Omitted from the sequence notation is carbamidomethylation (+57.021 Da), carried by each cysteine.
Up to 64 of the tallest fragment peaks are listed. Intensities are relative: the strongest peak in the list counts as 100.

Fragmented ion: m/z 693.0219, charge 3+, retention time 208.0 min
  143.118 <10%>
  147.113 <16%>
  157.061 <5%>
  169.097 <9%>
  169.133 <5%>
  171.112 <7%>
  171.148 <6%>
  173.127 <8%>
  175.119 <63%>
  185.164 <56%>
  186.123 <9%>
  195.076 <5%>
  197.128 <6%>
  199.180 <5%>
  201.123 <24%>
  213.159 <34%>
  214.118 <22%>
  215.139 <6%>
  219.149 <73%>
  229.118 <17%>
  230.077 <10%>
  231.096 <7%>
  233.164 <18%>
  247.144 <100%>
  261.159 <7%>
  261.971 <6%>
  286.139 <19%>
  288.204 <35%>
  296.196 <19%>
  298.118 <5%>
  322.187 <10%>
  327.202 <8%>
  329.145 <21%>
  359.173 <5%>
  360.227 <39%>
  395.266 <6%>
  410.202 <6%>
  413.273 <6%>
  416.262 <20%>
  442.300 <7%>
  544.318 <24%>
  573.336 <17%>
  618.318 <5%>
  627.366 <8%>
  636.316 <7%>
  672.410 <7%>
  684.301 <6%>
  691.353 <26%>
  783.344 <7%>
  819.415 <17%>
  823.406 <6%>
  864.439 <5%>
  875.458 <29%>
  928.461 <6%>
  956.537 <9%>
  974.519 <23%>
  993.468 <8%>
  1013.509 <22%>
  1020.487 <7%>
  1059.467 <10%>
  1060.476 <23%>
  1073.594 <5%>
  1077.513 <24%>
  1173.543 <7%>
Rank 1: VFIVNVDNVGSNQM[Oxidation]QQIR (99%)
Mods: oxidation on M14
Molecular formula: C88H145N27O29S
Calculated monoisotopic mass: 2076.0422 Da
Intensity explained: 65%
Bonds covered: 12 of 17
Precursor neutral mass: 2076.044 Da
Ions assigned: y1 (175.12) | y2 (288.20) | y3 (416.26) | y4 (544.32) | y5 (691.35) | y6 (819.42) | y8 (1020.49) | y9 (1077.51) | b2 (247.14) | b3 (360.23) | b5 (573.34) | b6 (672.41) | y9-CH4SO (1013.51) | y9-NH3 (1060.48) | a2 (219.15) | internal IV-CO (185.16) | internal VN-CO (186.12) | internal IV (213.16) | internal VN (214.12) | internal DN (230.08) | internal FI-CO (233.16) | internal FI (261.16) | internal IVN (327.20) | internal NVD (329.15)

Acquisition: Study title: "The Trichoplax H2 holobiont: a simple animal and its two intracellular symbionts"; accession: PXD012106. Sample from Trichoplax sp. H2. Conditions of this sample: material: whole animals. Digested with trypsin. Measured on Q Exactive (HCD).